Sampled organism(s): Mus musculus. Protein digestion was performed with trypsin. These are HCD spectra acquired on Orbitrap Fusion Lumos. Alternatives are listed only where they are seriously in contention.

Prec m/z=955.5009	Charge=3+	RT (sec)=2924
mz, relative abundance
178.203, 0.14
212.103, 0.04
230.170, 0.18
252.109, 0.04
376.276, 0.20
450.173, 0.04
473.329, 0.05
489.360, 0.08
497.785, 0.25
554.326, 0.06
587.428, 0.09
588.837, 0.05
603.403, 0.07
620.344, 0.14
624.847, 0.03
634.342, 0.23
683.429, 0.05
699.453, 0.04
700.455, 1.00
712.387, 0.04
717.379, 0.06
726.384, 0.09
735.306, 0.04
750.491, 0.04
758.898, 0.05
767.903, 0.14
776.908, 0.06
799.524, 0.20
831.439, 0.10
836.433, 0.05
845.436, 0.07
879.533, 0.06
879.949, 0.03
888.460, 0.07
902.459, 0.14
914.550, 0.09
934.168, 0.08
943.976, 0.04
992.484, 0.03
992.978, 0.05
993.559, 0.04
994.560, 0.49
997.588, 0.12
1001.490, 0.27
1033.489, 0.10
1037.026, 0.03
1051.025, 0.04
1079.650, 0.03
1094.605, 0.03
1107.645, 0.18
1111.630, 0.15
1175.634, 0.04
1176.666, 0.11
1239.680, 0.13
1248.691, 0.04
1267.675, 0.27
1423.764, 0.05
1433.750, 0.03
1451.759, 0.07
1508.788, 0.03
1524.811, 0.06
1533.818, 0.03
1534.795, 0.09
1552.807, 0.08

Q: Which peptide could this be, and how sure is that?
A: [TMT6plex]-K[TMT6plex]YEDIC[Carbamidomethyl]PSTHNM[Oxidation]DVPNIK[TMT6plex], 0.99

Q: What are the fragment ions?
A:
internal-PN	212.103
whole tag	230.170
internal-HN	252.109
y1	376.276
y2	489.360
b4++	497.785
b5++	554.326
b1	587.428
y3	603.403
b6++	634.342
y4-NH3	683.429
y4	700.455
b8-H2O++	717.379
b8++	726.384
b2	750.491
b9-H2O++	767.903
b9++	776.908
y5	799.524
b10-H2O++	836.433
b10++	845.436
b3	879.533
b11++	902.459
y6	914.550
precursor-CH4SO+++	934.168
b4	994.560
y7-CH4SO	997.588
b13++	1033.489
a5	1079.650
b5	1107.645
y8-CH4SO	1111.630
y8	1175.634
a6	1239.680
y9-CH4SO	1248.691
b6	1267.675
a8	1423.764
b8-H2O	1433.750
b8	1451.759
a9	1524.811
y12-CH4SO	1533.818
b9-H2O	1534.795
b9	1552.807

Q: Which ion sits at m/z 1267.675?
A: m/z 1267.675 is assigned as b6, that is, the first 6 residues (KYEDIC), charge 1+.

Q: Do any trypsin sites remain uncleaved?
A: The sequence shows 1: after K1.

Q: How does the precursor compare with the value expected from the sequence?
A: Computed m/z 955.5012, giving -0.3 ppm error.

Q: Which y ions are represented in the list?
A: y1, y2, y3, y4, y5, y6 and y8.